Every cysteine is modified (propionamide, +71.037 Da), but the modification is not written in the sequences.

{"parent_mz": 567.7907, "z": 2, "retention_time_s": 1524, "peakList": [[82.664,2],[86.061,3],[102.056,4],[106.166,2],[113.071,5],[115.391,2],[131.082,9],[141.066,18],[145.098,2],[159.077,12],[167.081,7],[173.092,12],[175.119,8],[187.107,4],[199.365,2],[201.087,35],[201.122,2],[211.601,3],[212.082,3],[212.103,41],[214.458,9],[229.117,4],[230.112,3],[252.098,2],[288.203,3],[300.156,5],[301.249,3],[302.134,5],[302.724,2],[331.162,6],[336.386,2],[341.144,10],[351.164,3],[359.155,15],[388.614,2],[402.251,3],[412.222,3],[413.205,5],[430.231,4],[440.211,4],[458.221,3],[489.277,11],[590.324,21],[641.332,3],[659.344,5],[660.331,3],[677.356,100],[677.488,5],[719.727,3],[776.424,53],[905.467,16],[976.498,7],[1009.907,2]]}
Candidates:
  GTAEVSTSNLR (confident)
PTMs: none
Formula: C45H79N15O19
Error: -0.7 ppm
Matched intensity: 85%
Protein match: Uncharacterized protein (PANT1444_LOCUS14350, A0A7S0EX36)
Precursor neutral mass: 1133.567 Da
Peak identities:
- 102.056: imm. E
- 131.082: a2
- 141.066: b2-18
- 145.098: internal TA-28
- 159.077: b2
- 173.092: internal TA
- 175.119: y1
- 187.107: internal VS
- 201.087: internal AE
- 201.122: internal EV-28
- 212.103: b3-18
- 229.117: internal EV
- 230.112: b3
- 288.203: y2
- 300.156: internal AEV
- 302.134: internal TAE
- 331.162: a4
- 341.144: b4-18
- 359.155: b4
- 430.231: a5
- 440.211: b5-18
- 458.221: b5
- 489.277: y4
- 590.324: y5
- 659.344: y6-18
- 660.331: y6-17
- 677.356: y6
- 776.424: y7
- 905.467: y8
- 976.498: y9

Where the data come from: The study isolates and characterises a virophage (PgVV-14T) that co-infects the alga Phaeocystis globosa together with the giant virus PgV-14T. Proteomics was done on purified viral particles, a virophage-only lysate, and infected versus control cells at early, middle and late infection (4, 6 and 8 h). Recorded for this sample: method: Q Exactive HF. Digestion: trypsin. Precursors were fragmented using HCD.